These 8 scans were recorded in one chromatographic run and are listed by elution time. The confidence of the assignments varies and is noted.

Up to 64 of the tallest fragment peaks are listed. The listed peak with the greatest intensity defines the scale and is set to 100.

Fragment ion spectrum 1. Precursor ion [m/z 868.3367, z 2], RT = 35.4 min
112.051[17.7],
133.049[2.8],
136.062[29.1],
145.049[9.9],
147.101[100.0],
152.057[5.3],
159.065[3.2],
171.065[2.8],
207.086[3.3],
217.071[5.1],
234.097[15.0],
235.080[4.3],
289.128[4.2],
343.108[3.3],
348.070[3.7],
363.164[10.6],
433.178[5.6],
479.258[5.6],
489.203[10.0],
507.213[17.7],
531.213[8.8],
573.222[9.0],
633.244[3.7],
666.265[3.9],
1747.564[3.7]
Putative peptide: [+229.1629]-S[+79.9663]HTGMSC[+57.0215]S[+79.9663]VHLM
Match probability: 25%
Other candidates: [+229.1629]-SHTGMS[+79.9663]C[+57.0215]S[+79.9663]VHLM [15%]; [+229.1629]-SHT[+79.9663]GMSC[+57.0215]S[+79.9663]VHLM [10%]; [+229.1629]-S[+79.9663]HTGMS[+79.9663]C[+57.0215]SVHLM [5%]; other [45%]
These differ only in where the modification sits.
Explained peaks for the leading candidate:
m/z 666.265: y5+

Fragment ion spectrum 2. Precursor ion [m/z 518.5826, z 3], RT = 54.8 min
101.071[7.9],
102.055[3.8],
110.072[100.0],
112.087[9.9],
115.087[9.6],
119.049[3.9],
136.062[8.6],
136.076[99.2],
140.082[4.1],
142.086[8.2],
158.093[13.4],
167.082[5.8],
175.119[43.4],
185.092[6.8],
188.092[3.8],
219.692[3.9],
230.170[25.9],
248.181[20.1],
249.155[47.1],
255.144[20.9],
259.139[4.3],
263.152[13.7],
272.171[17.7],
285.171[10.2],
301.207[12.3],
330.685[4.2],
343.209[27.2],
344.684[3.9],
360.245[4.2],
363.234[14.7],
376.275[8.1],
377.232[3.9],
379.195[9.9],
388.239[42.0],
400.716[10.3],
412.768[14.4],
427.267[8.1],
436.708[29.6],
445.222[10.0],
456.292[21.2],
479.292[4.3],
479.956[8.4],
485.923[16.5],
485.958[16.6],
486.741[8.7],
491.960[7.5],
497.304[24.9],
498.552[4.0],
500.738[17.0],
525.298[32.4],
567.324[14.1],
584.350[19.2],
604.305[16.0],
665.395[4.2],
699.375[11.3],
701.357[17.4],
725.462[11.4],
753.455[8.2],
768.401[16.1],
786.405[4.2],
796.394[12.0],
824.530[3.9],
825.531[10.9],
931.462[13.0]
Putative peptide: [+229.1629]-ASHYS[+79.9663]DQLAPR
Match probability: 99%
Mods: a TMT 6/10/11-plex tag on the N-terminus and phosphorylation on S5
Cleavages seen: 10 of 10
Explained peaks:
m/z 110.072: imm H
m/z 136.076: imm Y
m/z 175.119: y1+
m/z 388.239: b2+
m/z 525.298: b3+
m/z 436.708: b6-H3PO4++
m/z 343.209: y3+
m/z 230.170: whole tag
m/z 497.304: a3+
m/z 456.292: y4+
m/z 255.144: y2-NH3+
m/z 584.350: y5+
m/z 272.171: y2+
m/z 500.738: b7-H3PO4++
m/z 485.923: p-H3PO4+++
m/z 768.401: y7-H3PO4+
m/z 567.324: y5-NH3+
m/z 263.152: b3++
m/z 158.093: y1-NH3+
m/z 931.462: y8-H3PO4+
m/z 301.207: b1+
m/z 699.375: y6+
m/z 379.195: b5-H3PO4++
m/z 112.087: imm R-NH3
m/z 101.071: imm Q
m/z 360.245: a2+
m/z 344.684: b4++

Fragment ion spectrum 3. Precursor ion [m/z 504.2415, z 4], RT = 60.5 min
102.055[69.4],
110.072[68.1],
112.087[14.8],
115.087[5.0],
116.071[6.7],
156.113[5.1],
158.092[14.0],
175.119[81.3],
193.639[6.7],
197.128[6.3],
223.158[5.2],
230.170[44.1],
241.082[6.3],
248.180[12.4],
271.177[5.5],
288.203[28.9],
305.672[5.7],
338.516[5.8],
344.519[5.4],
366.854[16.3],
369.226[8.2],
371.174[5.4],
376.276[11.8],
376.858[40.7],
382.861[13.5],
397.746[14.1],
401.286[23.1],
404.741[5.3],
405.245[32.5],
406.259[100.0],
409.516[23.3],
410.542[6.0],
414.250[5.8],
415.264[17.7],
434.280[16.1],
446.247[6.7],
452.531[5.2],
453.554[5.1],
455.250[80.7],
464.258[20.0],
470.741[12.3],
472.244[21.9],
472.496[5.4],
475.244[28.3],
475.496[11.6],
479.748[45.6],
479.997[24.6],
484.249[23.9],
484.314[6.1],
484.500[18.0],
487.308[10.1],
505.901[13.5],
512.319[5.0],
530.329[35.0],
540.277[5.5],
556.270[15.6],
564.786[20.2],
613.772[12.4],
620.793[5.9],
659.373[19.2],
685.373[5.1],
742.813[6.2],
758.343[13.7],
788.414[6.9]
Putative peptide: [+229.1629]-RS[+79.9663]SGREEDEEELLR
Match probability: 55%
Other candidates: [+229.1629]-RSS[+79.9663]GREEDEEELLR [45%]
These differ only in where the modification sits.
Explained peaks for the leading candidate:
m/z 175.119: y1+
m/z 102.055: imm E
m/z 479.748: p-H3PO4++++
m/z 230.170: whole tag
m/z 530.329: y4+
m/z 288.203: y2+
m/z 479.997: p-H3PO4++++ isotope
m/z 409.516: b8+++
m/z 401.286: y3+
m/z 564.786: b8-H3PO4++
m/z 659.373: y5+
m/z 112.087: imm R-NH3
m/z 158.092: y1-NH3+
m/z 758.343: b11-H3PO4++
m/z 613.772: b8++
m/z 788.414: y6+
m/z 193.639: b1++
m/z 742.813: b10++
m/z 271.177: y2-NH3+
m/z 371.174: b7+++
m/z 452.531: b9+++
m/z 512.319: y4-H2O+

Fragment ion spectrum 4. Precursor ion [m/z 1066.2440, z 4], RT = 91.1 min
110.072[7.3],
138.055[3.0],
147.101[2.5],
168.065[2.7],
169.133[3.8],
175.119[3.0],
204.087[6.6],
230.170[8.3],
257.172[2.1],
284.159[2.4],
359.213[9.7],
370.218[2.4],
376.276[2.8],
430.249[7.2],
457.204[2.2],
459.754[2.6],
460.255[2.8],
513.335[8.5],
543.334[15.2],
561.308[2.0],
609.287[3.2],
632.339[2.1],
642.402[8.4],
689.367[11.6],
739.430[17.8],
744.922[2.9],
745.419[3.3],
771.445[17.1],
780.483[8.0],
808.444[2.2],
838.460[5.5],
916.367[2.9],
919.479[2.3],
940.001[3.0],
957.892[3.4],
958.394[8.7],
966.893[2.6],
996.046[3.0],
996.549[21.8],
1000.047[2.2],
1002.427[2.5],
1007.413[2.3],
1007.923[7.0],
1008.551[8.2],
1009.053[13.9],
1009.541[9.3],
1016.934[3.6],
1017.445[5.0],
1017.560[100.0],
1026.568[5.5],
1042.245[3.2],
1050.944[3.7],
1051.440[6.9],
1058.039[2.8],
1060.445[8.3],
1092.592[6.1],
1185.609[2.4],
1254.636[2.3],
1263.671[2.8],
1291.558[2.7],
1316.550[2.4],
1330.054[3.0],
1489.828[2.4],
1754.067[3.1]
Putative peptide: [+229.1629]-ETTQPETC[+57.0215]DGHGC[+57.0215]ETVSPSNSATPVSLGVQS[+79.9663]PEHK[+229.1629]
Match probability: 85%
Other candidates: other [15%]
Mods: a TMT 6/10/11-plex tag on the N-terminus, carbamidomethylation on C8, carbamidomethylation on C13, phosphorylation on S31 and a TMT 6/10/11-plex tag on K35
Cleavages seen: 10 of 34
Explained peaks:
m/z 739.430: y4+
m/z 689.367: b4+
m/z 359.213: b1+
m/z 958.394: b15-NH3++
m/z 513.335: y2+
m/z 230.170: whole tag
m/z 110.072: imm H
m/z 1007.923: b16-NH3++
m/z 1051.440: b17-NH3++
m/z 1092.592: y8-H3PO4+
m/z 1050.944: b17-H2O++
m/z 957.892: b15-H2O++
m/z 745.419: y12-H3PO4++ isotope
m/z 1330.054: b23-NH3++
m/z 916.367: b14++
m/z 744.922: y12-H3PO4++
m/z 376.276: y1+
m/z 460.255: b2+
m/z 1291.558: b9+
m/z 966.893: b15++
m/z 284.159: int VSP
m/z 370.218: y4++
m/z 457.204: int PSNSA
m/z 808.444: y5-H3PO4+
m/z 257.172: y2++
m/z 561.308: b3+

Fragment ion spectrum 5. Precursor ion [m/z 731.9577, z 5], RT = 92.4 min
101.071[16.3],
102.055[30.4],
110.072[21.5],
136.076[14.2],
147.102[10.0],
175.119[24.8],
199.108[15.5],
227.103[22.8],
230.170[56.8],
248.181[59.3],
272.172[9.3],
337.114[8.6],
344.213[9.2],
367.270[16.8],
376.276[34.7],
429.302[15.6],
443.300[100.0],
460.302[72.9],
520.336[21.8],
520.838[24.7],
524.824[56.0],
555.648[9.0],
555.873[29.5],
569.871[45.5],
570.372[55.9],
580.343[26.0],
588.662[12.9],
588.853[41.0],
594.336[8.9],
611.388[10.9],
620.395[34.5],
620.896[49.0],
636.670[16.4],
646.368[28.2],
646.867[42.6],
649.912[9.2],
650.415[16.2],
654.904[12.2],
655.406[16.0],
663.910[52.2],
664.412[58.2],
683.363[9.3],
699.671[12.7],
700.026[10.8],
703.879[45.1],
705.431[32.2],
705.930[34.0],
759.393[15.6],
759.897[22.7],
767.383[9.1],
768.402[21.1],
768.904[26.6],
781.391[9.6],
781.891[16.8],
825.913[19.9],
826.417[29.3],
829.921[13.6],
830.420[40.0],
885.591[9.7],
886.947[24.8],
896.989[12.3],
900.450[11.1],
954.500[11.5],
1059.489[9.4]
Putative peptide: [+229.1629]-NLAK[+229.1629]PGVTS[+79.9663]TSDS[+79.9663]EDEDDQEGEK[+229.1629]K[+229.1629]
Match probability: 30%
Other candidates: [+229.1629]-NLAK[+229.1629]PGVTS[+79.9663]TS[+79.9663]DSEDEDDQEGEK[+229.1629]K[+229.1629] [25%]; [+229.1629]-NLAK[+229.1629]PGVTST[+79.9663]SDS[+79.9663]EDEDDQEGEK[+229.1629]K[+229.1629] [10%]; [+229.1629]-NLAK[+229.1629]PGVTST[+79.9663]S[+79.9663]DSEDEDDQEGEK[+229.1629]K[+229.1629] [10%]; other [25%]
These differ only in where the modification sits.
Explained peaks for the leading candidate:
m/z 443.300: b4++
m/z 460.302: y4++
m/z 230.170: whole tag
m/z 524.824: y5++
m/z 570.372: b7++ isotope
m/z 620.896: b8++ isotope
m/z 569.871: b7++
m/z 703.879: y8++
m/z 646.867: y7++ isotope
m/z 588.853: y6++
m/z 376.276: y1+
m/z 620.395: b8++
m/z 705.930: b10-H3PO4++ isotope
m/z 705.431: b10-H3PO4++
m/z 102.055: imm E
m/z 826.417: y10++ isotope
m/z 646.368: y7++
m/z 768.904: y9++ isotope
m/z 580.343: y6-NH3++
m/z 520.838: b6++ isotope
m/z 759.897: y9-H2O++ isotope
m/z 520.336: b6++
m/z 768.402: y9++
m/z 825.913: y10++
m/z 367.270: y2++
m/z 101.071: imm Q
m/z 655.406: b9-H3PO4++ isotope
m/z 759.393: y9-H2O++
m/z 429.302: a2+
m/z 654.904: b9-H3PO4++
m/z 611.388: b8-H2O++
m/z 885.591: b4+
m/z 344.213: b1+

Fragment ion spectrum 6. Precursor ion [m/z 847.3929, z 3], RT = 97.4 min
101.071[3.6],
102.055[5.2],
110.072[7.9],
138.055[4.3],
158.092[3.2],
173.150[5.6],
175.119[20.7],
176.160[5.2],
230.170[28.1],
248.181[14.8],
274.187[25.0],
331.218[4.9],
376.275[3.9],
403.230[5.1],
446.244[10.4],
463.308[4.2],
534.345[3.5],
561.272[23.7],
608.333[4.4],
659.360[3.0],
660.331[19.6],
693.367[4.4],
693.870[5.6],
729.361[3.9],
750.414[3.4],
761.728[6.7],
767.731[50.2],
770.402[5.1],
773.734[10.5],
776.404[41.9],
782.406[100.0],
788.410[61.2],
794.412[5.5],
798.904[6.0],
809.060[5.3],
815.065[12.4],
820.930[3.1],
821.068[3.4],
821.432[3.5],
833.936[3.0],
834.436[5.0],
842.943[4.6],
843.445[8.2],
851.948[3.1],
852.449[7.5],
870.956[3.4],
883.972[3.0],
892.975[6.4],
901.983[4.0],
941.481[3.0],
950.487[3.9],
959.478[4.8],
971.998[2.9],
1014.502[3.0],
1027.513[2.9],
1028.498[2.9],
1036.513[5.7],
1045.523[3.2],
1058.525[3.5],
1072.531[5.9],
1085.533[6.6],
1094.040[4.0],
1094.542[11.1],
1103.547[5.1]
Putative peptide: [+229.1629]-TDDVS[+79.9663]EK[+229.1629]TS[+79.9663]LADQEEVR
Match probability: 85%
Other candidates: [+229.1629]-TDDVS[+79.9663]EK[+229.1629]T[+79.9663]SLADQEEVR [10%]
These differ only in where the modification sits.
Mods: a TMT 6/10/11-plex tag on the N-terminus, phosphorylation on S5, a TMT 6/10/11-plex tag on K7 and phosphorylation on S9
Cleavages seen: 7 of 16
Explained peaks for the leading candidate:
m/z 230.170: whole tag
m/z 274.187: y2+
m/z 561.272: b3+
m/z 175.119: y1+
m/z 446.244: b2+
m/z 798.904: b10-H3PO4++
m/z 102.055: imm E
m/z 403.230: y3+
m/z 331.218: b1+
m/z 959.478: y8+
m/z 608.333: b7-H3PO4++
m/z 729.361: b5-H3PO4+
m/z 101.071: imm Q
m/z 158.092: y1-NH3+
m/z 1028.498: y9-H3PO4+

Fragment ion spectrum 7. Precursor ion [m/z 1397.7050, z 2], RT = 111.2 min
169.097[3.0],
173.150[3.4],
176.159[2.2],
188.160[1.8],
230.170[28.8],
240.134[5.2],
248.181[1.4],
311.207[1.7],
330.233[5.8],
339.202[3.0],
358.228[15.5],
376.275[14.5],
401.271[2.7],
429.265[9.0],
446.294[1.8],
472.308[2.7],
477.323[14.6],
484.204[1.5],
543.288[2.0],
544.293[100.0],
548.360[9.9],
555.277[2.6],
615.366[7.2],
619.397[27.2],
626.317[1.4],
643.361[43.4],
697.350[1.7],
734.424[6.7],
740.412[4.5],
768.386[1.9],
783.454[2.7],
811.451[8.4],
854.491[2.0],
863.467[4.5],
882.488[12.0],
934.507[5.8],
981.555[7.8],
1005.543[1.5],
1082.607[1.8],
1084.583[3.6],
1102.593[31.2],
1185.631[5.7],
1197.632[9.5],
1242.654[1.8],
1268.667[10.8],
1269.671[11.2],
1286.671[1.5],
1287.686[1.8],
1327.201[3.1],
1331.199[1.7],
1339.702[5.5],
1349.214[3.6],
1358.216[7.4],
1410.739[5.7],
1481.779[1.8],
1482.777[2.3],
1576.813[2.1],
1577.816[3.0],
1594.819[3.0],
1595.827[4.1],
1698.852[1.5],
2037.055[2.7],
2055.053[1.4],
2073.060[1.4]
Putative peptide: [+229.1629]-QADVPAAVTDAAATT[+79.9663]PAAEDAATK[+229.1629]
Match probability: 95%
Mods: a TMT 6/10/11-plex tag on the N-terminus, phosphorylation on T15 and a TMT 6/10/11-plex tag on K24
Cleavages seen: 22 of 23
Explained peaks:
m/z 544.293: b3+
m/z 643.361: b4+
m/z 1102.593: y9+
m/z 230.170: whole tag
m/z 619.397: y4+
m/z 358.228: b1+
m/z 477.323: y2+
m/z 376.275: y1+
m/z 882.488: b7+
m/z 1269.671: b11+ isotope
m/z 1268.667: b11+
m/z 548.360: y3+
m/z 1197.632: b10+
m/z 429.265: b2+
m/z 811.451: b6+
m/z 981.555: b8+
m/z 615.366: a4+
m/z 734.424: y5+
m/z 934.507: y7+
m/z 330.233: a1+
m/z 1410.739: b13+
m/z 1185.631: y10-H3PO4+
m/z 1339.702: b12+
m/z 240.134: int PAA
m/z 740.412: b5+
m/z 863.467: y6+
m/z 1595.827: b15-H3PO4+ isotope
m/z 1084.583: y9-H2O+
m/z 339.202: int VPAA
m/z 1594.819: b15-H3PO4+
m/z 169.097: int PA
m/z 401.271: a2+
m/z 783.454: a6+
m/z 555.277: int PAAVTD
m/z 854.491: a7+
m/z 1082.607: b9+
m/z 1005.543: y8+
m/z 484.204: int PAAED
m/z 1286.671: y11-H3PO4+

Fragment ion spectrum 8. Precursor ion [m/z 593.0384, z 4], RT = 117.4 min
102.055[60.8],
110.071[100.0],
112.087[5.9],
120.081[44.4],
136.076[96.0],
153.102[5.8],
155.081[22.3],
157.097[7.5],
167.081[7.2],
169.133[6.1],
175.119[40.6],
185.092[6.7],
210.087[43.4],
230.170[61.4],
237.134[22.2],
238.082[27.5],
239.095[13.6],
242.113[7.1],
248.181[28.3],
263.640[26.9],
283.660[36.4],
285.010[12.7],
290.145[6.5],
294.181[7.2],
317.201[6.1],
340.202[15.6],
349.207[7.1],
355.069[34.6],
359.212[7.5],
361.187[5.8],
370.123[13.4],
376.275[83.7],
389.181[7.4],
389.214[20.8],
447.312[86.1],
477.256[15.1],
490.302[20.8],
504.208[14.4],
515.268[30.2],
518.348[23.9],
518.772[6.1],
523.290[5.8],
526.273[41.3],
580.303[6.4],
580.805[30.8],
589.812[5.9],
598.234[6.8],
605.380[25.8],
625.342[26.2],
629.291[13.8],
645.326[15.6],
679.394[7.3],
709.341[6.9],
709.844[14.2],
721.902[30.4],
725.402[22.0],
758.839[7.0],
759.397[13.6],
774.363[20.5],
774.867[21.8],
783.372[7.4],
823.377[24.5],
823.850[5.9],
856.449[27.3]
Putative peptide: [+229.1629]-ESS[+79.9663]PLYSPGFSDSTSAAK[+229.1629]
Match probability: 70%
Other candidates: [+229.1629]-ES[+79.9663]SPLYSPGFSDSTSAAK[+229.1629] [20%]
These differ only in where the modification sits.
Explained peaks for the leading candidate:
m/z 136.076: imm Y
m/z 447.312: y2+
m/z 376.275: y1+
m/z 230.170: whole tag
m/z 102.055: imm E
m/z 120.081: imm F
m/z 515.268: b3-H3PO4+
m/z 605.380: y4+
m/z 823.377: b5+
m/z 518.348: y3+
m/z 725.402: b5-H3PO4+
m/z 504.208: int PGFSD
m/z 359.212: b1+
m/z 389.181: int SPGF
m/z 242.113: int SPG

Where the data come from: Origin (species): Mus musculus. Sample details: method: TMT labelled, phosphopeptide enrichment, LC-MS/MS. Peptides were produced with trypsin as the protease. Precursor fragmentation: HCD.